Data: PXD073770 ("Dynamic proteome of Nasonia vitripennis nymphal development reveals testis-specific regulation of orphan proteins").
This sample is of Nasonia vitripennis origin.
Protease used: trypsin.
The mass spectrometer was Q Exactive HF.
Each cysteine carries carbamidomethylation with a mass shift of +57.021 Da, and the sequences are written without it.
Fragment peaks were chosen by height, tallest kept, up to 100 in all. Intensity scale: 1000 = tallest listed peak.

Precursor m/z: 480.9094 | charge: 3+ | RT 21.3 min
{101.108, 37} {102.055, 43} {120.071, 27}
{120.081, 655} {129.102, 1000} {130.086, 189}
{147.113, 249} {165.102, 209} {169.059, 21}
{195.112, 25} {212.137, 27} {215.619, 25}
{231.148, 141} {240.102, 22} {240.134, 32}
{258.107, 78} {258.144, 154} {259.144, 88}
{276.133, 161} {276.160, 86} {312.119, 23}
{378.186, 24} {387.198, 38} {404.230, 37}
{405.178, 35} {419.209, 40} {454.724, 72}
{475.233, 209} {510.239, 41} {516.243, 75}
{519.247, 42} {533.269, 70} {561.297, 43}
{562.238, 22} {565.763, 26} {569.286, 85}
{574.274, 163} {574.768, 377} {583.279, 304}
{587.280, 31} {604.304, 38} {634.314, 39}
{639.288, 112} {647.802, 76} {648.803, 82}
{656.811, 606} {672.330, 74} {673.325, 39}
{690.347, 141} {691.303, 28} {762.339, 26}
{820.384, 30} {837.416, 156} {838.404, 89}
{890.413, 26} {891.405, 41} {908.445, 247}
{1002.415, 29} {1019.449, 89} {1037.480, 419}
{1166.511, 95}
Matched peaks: y1 +K 147.113; y2 +E 276.160; y4 +RE 561.297; y5 +E 690.347; y6 +F 837.416; y6^2+ 419.209; y7 +A 908.445; y7^2+ 454.724; y8 +E 1037.480; y8^2+ 519.247; y10^2+ +FQ 656.811; b3 +KFQ 404.230; b4 +E 533.269; b5 +A 604.304; b9^2+ 583.279; b10^2+ +E 647.802; y1-H2O 129.102; y1-NH3 130.086; y2-H2O 258.144; y5-H2O 672.330; y5-NH3 673.325; y6-NH3 820.384; y7-NH3 891.405; y8-H2O^2+ 510.239; b2-NH3 259.144; b3-NH3 387.198; b4-NH3 516.243; b5-NH3 587.280; b9-H2O^2+ 574.274; b9-NH3^2+ 574.768; b10-NH3^2+ 639.288; a1 101.108; precursor-NH3^3+ 475.233; internal QE 258.107; internal FQ 276.133; internal FQE 405.178; imm. E 102.055; imm. F 120.081
Call: KFQEAFEREEK
Est. probability: 99%
Modifications: none
Precursor mass error: +1.3 ppm
Matched intensity: 84%
Stretches of unproven order: F2-Q3, R8-E9